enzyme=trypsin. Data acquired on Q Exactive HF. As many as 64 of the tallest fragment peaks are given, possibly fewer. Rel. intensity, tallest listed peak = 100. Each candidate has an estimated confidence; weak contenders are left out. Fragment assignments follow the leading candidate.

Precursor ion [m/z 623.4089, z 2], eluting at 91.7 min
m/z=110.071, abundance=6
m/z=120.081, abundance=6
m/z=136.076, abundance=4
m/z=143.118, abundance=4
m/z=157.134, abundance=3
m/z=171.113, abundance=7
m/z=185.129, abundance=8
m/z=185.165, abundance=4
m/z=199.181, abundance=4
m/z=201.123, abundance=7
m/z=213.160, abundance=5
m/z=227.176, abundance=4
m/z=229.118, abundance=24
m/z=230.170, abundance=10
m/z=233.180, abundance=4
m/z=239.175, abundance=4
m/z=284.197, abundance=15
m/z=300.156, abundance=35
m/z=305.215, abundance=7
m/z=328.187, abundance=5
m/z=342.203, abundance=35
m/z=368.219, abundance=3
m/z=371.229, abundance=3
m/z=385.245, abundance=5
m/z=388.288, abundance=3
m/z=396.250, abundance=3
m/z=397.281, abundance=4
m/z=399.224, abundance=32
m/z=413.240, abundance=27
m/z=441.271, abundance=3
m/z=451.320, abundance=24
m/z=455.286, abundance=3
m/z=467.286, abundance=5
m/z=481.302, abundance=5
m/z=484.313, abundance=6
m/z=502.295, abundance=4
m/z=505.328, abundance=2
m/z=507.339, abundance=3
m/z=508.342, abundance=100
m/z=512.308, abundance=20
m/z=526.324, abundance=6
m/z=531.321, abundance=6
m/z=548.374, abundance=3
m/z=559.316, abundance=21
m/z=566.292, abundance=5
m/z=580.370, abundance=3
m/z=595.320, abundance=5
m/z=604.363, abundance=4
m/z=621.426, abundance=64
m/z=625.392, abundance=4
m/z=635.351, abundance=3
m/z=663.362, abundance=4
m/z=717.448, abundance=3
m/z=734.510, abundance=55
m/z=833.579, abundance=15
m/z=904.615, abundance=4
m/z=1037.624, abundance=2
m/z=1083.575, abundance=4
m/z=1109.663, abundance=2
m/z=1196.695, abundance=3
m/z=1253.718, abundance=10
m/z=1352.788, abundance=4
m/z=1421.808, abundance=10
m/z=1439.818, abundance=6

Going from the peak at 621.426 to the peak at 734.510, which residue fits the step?
The separation is 113.084, consistent with leucine or isoleucine (L/I) at residue mass 113.084.

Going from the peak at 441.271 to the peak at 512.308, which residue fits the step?
The residue mass of alanine (A) is 71.037, which matches the gap of 71.037.

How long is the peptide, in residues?
Peptide length = 9 residues.

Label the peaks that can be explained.
621.43 is y3, 734.51 is y4, 342.20 is b3, 451.32 is y1, 229.12 is b2, 512.31 is b5, 284.20 is int(IVA), 305.22 is whole tag, 201.12 is a2, 484.31 is a5, 397.28 is int(IVAL), 625.39 is b6, 904.62 is y6, 441.27 is b4, 371.23 is int(SIVA)

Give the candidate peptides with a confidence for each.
{"(ac)-VSIVALAVK(tmtpro)": "99%"}